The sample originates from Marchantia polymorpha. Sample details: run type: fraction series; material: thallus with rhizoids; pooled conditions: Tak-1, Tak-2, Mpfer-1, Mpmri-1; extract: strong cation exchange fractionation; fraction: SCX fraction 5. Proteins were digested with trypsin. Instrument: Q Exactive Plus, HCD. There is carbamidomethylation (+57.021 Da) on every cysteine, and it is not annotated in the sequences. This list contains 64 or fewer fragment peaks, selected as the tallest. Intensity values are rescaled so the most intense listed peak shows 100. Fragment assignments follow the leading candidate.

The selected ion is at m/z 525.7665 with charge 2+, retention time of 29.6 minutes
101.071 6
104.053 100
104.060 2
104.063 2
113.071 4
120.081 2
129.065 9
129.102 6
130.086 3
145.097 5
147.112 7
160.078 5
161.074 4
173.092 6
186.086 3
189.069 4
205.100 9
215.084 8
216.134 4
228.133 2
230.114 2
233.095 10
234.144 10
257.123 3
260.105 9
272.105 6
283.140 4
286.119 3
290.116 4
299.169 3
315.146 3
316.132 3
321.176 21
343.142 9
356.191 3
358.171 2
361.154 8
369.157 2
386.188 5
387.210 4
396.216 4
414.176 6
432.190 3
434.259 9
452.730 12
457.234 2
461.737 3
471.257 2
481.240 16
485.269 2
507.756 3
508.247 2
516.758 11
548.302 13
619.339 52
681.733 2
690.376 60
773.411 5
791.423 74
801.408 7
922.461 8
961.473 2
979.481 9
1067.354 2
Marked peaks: 147.112: y1, 234.144: y2, 321.176: y3, 434.259: y4, 548.302: y5, 619.339: y6, 690.376: y7, 791.423: y8, 396.216: y8²⁺, 922.461: y9, 461.737: y9²⁺, 979.481: y10, 129.065: b2, 260.105: b3, 361.154: b4, 432.190: b5, 129.102: y1-H2O, 130.086: y1-NH3, 216.134: y2-H2O, 773.411: y8-H2O, 387.210: y8-H2O²⁺, 452.730: y9-H2O²⁺, 961.473: y10-H2O, 481.240: y10-H2O²⁺, 343.142: b4-H2O, 414.176: b5-H2O, 101.071: a2, 516.758: prec-H2O²⁺, 145.097: TA-CO internal, 161.074: GM-CO internal, 173.092: TA internal, 186.086: AN internal, 189.069: GM internal, 205.100: MT-CO internal, 215.084: MT-H2O internal, 228.133: NL internal, 233.095: MT internal, 257.123: AAN internal, 272.105: GMT-H2O internal, 290.116: GMT internal, 299.169: ANL internal, 358.171: TAAN internal, 104.053: immonium M
Best match: AGMTAANLSSK (confidence 0.99)
Modifications: none; Error: +0.9 ppm; Intensity explained: 90%; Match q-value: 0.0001; Protein's organism: Marchantia polymorpha; Observed mass: 1049.518 Da; Order not shown by the fragments: none